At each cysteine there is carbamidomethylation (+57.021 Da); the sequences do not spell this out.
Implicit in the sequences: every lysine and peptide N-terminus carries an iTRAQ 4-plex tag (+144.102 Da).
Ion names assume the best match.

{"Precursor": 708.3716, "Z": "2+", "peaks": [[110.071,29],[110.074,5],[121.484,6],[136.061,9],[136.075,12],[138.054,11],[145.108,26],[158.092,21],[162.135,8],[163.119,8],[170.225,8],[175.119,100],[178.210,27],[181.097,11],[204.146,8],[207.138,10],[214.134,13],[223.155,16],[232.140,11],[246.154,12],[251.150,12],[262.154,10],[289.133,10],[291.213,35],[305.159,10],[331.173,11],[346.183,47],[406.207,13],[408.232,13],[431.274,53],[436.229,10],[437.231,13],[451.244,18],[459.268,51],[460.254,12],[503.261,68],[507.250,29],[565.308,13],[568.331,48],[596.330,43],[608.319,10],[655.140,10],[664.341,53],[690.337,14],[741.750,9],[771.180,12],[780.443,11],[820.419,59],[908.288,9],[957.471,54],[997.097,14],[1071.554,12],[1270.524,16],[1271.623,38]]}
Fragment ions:
175.119  y1 +R
507.250  y5
820.419  y8 +IAE
957.471  y9 +H
232.140  b1 +S
346.183  b2 +N
459.268  b3 +L
596.330  b4 +H
780.443  b6 +IA
158.092  y1-NH3
204.146  a1
431.274  a3
568.331  a4
223.155  LH-CO internal
251.150  LH internal
110.071  Imm-H
145.108  whole tag
ID: SNLHIAESTSGR
Conf.: high, 99%
Other candidates: none
Modifications: only the fixed ones
Calculated monoisotopic mass: 1414.7286 Da
Matched intensity: 52%
Backbone bonds with an ion: 7 of 11
From protein: Large ribosomal subunit protein uL22m (Mrpl22, Q8BU88)
Protein positions: 132-143
Protein's organism: Mus musculus
Stretches of unproven order: I5-A6, S8-G11

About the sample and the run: Sampled organism(s): Mus musculus. Recorded for this sample: material: sperm; itraq mix: Cmtm4 knockout and wild type. Peptides were generated by digestion with trypsin. The data come from Q Exactive.